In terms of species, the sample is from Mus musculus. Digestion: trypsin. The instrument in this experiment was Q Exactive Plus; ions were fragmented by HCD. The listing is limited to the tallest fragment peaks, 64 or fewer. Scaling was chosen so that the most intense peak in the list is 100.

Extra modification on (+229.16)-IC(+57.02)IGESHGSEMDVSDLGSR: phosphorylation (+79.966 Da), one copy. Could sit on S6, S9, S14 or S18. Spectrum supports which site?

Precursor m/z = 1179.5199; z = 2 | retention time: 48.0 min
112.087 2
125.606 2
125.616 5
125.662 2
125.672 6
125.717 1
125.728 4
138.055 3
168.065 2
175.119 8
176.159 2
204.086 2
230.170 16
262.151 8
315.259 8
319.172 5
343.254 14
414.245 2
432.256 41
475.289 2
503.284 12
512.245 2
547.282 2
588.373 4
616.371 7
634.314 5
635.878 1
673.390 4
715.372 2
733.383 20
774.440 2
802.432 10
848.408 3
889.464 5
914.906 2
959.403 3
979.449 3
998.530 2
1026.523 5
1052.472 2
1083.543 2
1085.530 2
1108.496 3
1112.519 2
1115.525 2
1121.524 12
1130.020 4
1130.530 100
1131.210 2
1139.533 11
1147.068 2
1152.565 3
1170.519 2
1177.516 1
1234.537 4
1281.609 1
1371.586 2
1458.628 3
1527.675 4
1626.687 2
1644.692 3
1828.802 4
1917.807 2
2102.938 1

Supporting ion data: b6 at 889.464, b7 at 1026.523 and b8 at 1083.543. Fit: S9, not S6. The evidence from y6 at 634.314, y7 at 733.383 and y9 at 979.449 fits S9 and not S14. The assignment to S9 agrees with y2 at 262.151, y4 at 432.256 and y7 at 733.383, while the assignment to S18 does not. (+229.16)-IC(+57.02)IGESHGS(+79.97)EMDVSDLGSR, modified at S9.

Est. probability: 99%
Assigned peaks:
| m/z | ion |
|---|---|
| 175.119 | y1 |
| 262.151 | y2 |
| 319.172 | y3 |
| 432.256 | y4 |
| 547.282 | y5 |
| 634.314 | y6 |
| 733.383 | y7 |
| 848.408 | y8 |
| 979.449 | y9 |
| 1108.496 | y10 |
| 343.254 | b1 |
| 503.284 | b2 |
| 616.371 | b3 |
| 673.390 | b4 |
| 802.432 | b5 |
| 889.464 | b6 |
| 1026.523 | b7 |
| 1083.543 | b8 |
| 414.245 | y4-H2O |
| 715.372 | y7-H2O |
| 1177.516 | y11-H3PO4 |
| 1234.537 | y12-H3PO4 |
| 1371.586 | y13-H3PO4 |
| 1458.628 | y14-H3PO4 |
| 1644.692 | y16-H3PO4 |
| 1917.807 | y18-H3PO4 |
| 959.403 | y18-H3PO4++ |
| 1152.565 | b9-H3PO4 |
| 1281.609 | b10-H3PO4 |
| 1527.675 | b12-H3PO4 |
| 1828.802 | b15-H3PO4 |
| 914.906 | b15-H3PO4++ |
| 315.259 | a1 |
| 475.289 | a2 |
| 588.373 | a3 |
| 774.440 | a5 |
| 998.530 | a7 |
| 1130.530 | prec-H3PO4++ |
| 1170.519 | prec-H2O++ |
| 112.087 | imm. R-NH3 |
| 230.170 | tag ion |